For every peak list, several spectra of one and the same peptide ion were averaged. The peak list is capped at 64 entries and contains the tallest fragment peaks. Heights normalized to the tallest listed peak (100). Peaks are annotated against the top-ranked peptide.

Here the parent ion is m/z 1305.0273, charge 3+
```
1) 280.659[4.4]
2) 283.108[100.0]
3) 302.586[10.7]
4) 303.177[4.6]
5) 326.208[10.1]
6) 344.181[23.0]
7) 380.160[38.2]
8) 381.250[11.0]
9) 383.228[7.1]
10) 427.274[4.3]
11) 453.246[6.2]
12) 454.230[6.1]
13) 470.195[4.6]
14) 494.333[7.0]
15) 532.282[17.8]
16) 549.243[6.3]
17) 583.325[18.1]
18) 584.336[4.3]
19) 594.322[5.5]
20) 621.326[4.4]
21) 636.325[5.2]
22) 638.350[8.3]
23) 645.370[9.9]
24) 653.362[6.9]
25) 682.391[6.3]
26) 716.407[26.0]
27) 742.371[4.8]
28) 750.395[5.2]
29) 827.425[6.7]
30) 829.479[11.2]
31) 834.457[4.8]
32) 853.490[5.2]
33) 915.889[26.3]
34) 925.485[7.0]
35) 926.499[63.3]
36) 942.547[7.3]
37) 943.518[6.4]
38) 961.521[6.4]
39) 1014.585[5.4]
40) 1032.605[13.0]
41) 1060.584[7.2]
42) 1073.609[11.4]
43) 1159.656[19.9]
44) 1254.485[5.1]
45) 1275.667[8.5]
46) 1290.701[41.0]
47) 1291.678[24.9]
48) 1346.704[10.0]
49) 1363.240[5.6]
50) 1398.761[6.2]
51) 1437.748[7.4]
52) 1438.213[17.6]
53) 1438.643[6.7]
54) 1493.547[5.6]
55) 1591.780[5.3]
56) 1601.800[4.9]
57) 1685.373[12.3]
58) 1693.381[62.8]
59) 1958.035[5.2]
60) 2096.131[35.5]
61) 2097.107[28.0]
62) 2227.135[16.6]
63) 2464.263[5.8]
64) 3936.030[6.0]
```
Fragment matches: y3 303.177; int. LPEN 454.230; y5 532.282; int. PENAH 549.243; y12^2 638.350; y6 645.370; y7 716.407; y8 829.479; y9 942.547; y10 1073.609; y12 1275.667; y13 1346.704; b26^2 1363.240; y27^2 1437.748; y32^2 1693.381; y20 2096.131; y20 iso1 2097.107; y21 2227.135
Suggested sequence: N(deam)RAGKALITLPENAHVMPPVVIEDASDMLLAITQAGR [tentative, 60%] or NRAGKALITLPEN(deam)AHVMPPVVIEDASDMLLAITQAGR [doubtful, 30%]
Taxon: Escherichia coli

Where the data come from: Organism of origin: Escherichia coli. The peptide ions were fragmented by HCD.